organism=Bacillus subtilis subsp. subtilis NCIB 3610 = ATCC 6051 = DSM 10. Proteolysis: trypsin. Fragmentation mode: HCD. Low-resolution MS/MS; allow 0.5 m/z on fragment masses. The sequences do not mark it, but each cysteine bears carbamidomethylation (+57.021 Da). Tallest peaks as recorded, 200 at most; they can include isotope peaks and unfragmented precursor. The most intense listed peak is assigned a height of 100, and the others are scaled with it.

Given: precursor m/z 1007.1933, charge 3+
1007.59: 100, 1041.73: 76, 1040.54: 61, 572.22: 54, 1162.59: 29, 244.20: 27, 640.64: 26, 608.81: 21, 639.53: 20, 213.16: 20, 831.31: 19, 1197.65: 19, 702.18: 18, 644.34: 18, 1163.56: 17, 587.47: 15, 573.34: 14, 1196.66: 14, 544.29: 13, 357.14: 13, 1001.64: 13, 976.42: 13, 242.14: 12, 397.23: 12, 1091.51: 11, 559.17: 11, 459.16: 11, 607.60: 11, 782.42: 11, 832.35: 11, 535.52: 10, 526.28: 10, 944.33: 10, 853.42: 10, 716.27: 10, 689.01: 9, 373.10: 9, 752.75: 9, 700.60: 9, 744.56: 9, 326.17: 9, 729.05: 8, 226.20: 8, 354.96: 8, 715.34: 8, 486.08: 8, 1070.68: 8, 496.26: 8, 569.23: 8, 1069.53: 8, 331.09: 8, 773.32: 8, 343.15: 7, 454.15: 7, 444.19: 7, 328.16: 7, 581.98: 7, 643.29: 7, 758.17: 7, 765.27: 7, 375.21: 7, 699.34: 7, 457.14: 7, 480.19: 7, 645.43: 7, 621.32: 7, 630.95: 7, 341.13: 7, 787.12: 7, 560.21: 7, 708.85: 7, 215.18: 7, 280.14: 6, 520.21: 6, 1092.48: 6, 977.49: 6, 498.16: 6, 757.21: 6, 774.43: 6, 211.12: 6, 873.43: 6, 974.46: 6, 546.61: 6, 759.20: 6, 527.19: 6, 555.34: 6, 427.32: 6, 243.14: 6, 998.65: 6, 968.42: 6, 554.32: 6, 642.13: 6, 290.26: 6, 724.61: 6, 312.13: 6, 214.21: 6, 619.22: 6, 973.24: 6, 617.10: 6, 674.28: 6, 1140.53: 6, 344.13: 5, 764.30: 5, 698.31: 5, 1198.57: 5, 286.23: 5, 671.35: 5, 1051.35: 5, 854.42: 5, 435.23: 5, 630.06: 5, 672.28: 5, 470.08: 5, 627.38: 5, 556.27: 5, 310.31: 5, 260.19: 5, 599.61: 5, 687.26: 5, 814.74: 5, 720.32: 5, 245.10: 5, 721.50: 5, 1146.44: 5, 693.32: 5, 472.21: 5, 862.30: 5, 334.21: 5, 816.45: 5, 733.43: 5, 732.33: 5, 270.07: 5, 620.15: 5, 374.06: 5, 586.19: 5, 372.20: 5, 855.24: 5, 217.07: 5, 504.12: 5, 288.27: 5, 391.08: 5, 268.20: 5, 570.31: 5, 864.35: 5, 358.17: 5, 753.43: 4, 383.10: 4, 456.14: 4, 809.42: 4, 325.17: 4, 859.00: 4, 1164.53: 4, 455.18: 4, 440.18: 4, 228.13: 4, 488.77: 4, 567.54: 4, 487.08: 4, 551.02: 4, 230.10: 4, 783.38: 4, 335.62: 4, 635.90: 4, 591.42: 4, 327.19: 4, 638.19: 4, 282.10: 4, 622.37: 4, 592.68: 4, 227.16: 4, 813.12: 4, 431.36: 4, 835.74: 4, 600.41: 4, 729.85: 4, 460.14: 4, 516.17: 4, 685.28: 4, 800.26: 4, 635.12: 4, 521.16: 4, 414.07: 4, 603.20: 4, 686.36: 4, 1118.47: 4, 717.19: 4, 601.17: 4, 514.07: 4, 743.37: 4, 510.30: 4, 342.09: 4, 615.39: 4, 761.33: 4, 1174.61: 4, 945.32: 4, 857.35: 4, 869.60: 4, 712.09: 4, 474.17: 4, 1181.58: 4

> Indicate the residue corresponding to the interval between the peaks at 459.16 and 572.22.
Peak-to-peak difference 113.06; matches leucine or isoleucine (L/I), residue mass 113.08.

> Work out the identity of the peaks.
244.20: y2, 328.16: b3, 372.20: y3, 459.16: b4, 460.14: b4 M+1, 535.52: b10 2+, 572.22: b5, 573.34: b5 M+1, 587.47: y5, 608.81: b11 2+, 644.34: b12 2+, 715.34: y6, 782.42: b7, 783.38: b7 M+1, 787.12: b15 2+, 853.42: b8, 854.42: b8 M+1, 968.42: b9, 976.42: y8, 977.49: y8 M+1, 1069.53: b10, 1091.51: y9, 1092.48: y9 M+1, 1162.59: y10, 1163.56: y10 M+1

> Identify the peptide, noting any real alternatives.
KAQMLPLADTFADIGATIADNFQTNKPK, 0.99

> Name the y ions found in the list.
y2, y3, y5, y6, y8, y9 and y10.

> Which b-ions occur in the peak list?
b3, b4, b5, b7, b8, b9, b10, b11, b12 and b15.

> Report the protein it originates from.
Phosphopentomutase (drm, P46353), residues 357 to 384.